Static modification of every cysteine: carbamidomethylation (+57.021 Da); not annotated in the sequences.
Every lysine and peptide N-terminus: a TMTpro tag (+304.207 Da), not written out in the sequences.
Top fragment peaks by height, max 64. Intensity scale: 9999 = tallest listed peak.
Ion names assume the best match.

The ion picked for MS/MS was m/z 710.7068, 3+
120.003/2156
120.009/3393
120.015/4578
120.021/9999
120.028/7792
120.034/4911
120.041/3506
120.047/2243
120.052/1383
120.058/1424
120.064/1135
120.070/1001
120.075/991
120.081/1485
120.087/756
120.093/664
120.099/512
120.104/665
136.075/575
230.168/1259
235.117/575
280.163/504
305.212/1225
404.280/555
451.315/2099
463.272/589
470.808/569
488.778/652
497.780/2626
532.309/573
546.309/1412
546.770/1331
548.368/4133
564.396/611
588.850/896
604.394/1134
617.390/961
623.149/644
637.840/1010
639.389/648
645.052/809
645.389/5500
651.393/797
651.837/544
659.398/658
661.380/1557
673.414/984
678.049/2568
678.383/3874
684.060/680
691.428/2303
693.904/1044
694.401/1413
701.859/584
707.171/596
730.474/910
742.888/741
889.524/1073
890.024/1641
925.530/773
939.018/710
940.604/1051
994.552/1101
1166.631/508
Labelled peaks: [(305.212, "tag ion"), (404.280, "b1+"), (451.315, "y1+"), (463.272, "b6++"), (470.808, "y6-H3PO4++"), (497.780, "b7-H3PO4++"), (546.309, "b8-H3PO4++"), (546.770, "b7++"), (548.368, "y2+"), (604.394, "b3+"), (617.390, "y3-H3PO4+"), (651.837, "b9++"), (673.414, "b4-H2O+"), (678.049, "precursor-H3PO4+++"), (678.383, "precursor-H3PO4+++ isotope"), (691.428, "b4+"), (730.474, "y4-H3PO4+"), (742.888, "b11-H3PO4++"), (925.530, "b6+"), (940.604, "y6-H3PO4+"), (994.552, "b7-H3PO4+")]
Potential peptides:
- VSLSPHS(+79.97)PLLS(+79.97)PK	0.99
Mods: phosphorylation on S7 and phosphorylation on S11
Chemical formula: C78[13C]14H156N18[15N]4O30P2
Calculated monoisotopic mass: 2129.1184 Da
Precursor error: -9.3 ppm
Intensity explained: 30%
Backbone bonds with an ion: 8 of 12
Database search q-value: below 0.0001
Measured neutral mass: 2129.099 Da

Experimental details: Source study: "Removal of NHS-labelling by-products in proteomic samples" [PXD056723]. The study covers Homo sapiens and Bos taurus. Experimental condition: strain: Expi293; material: cell line tryptic peptides; treatment: pooled quench conditions; extract: phosphopeptide enriched (Zr IMAC); pooled channels: Tris, hydroxylamine, methylamine quench. Proteolytic enzyme: trypsin. Mass spectrometer: Orbitrap Ascend. Fragmentation method: HCD.